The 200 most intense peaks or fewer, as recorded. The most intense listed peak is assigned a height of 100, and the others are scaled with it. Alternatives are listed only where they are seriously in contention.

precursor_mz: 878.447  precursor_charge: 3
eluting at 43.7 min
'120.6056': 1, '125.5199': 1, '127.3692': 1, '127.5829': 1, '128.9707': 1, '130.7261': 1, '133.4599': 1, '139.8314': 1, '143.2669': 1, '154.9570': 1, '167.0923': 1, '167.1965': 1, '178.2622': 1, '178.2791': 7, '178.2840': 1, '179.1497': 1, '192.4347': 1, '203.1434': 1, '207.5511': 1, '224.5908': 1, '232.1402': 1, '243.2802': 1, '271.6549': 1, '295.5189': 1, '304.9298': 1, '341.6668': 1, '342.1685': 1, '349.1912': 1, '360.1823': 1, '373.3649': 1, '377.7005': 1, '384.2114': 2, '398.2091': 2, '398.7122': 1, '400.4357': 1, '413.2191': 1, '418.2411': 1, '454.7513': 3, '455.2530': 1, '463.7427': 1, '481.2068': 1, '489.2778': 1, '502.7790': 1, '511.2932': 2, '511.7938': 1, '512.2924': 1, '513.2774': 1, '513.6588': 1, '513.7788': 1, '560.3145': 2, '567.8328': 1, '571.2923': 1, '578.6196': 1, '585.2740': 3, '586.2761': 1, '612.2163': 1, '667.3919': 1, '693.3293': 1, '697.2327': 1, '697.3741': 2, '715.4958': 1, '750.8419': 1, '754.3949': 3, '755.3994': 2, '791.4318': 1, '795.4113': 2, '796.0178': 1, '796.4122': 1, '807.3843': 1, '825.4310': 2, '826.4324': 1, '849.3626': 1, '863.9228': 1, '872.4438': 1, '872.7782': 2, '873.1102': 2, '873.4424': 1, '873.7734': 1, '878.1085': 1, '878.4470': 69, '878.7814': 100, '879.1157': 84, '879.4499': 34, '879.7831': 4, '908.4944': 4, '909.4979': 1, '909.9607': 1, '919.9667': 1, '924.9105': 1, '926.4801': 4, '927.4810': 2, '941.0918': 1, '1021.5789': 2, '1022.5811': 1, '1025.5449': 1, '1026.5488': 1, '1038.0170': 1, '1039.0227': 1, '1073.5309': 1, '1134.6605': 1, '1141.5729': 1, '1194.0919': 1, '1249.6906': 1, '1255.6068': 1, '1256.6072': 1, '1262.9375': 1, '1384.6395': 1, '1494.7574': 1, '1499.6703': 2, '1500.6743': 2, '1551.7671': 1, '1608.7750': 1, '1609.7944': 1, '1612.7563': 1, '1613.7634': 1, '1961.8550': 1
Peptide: ARGDANPILLIDEDDVTAGHAASVGR [0.99]
Modifications: none; Formula: C110H181N35O40; Share of listed intensity explained: 90%; Bond coverage: 17 of 25; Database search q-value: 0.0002; Protein: Iron-sulfur cluster assembly protein SufD (sufD, O32165); Location: 359-384; Protein's organism: Bacillus subtilis; Stretches of unproven order: A1-N6, S23-V24, G25-R26
Ion assignments: 878.7814 precursor+++ iso1 | 879.1157 precursor+++ iso2 | 878.4470 precursor+++ | 879.4499 precursor+++ iso3 | 926.4801 y_10 | 908.4944 b_9 | 754.3949 y_8 | 454.7513 b_9++ | 585.2740 b_6 | 1021.5789 b_10 | 927.4810 y_10 iso1 | 825.4310 y_9 | 873.1102 precursor-H2O+++ iso2 | 511.2932 b_10++ | 872.7782 precursor-H2O+++ iso1 | 560.3145 y_6 | 795.4113 b_8 | 755.3994 y_8 iso1 | 1500.6743 y_15 iso1 | 398.2091 b_8++ | 1499.6703 y_15 | 697.3741 y_7 | 873.4424 precursor-H2O+++ iso3 | 513.2774 y_11++ | 909.4979 b_9 iso1 | 796.4122 b_8 iso1 | 1022.5811 b_10 iso1 | 511.7938 b_10++ iso1 | 1025.5449 y_11 | 489.2778 y_5 | 872.4438 precursor-H2O+++ | 341.6668 b_7++ | 377.7005 y_8++ | 1612.7563 y_16 | 232.1402 y_2 | 1613.7634 y_16 iso1 | 586.2761 b_6 iso1 | 513.7788 y_11++ iso1 | 455.2530 b_9++ iso1 | 418.2411 y_4 | 1384.6395 y_14 | 567.8328 b_11++ | 1256.6072 y_13 iso1 | 1608.7750 b_15 | 463.7427 y_10++ | 1249.6906 b_12 | 342.1685 b_7++ iso1 | 1255.6068 y_13 | 826.4324 y_9 iso1 | 1134.6605 b_11 | 512.2924 b_10++ iso2 | 349.1912 y_7++ | 398.7122 b_8++ iso1 | 413.2191 y_9++ | 1026.5488 y_11 iso1 | 919.9667 y_18++ | 502.7790 b_10-NH3++ | 271.6549 y_6-H2O++

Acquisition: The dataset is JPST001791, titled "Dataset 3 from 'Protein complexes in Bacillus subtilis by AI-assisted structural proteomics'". Sample source (organism): Bacillus subtilis subsp. subtilis str. 168. Sample details: strain: 168; material: cells, soluble proteome; treatment: in-cell crosslinking with DSSO; extract: crosslinked peptides enriched by cation exchange and size exclusion chromatography. The protein sample was treated with trypsin for digestion. The peptides were measured on Orbitrap Fusion Lumos.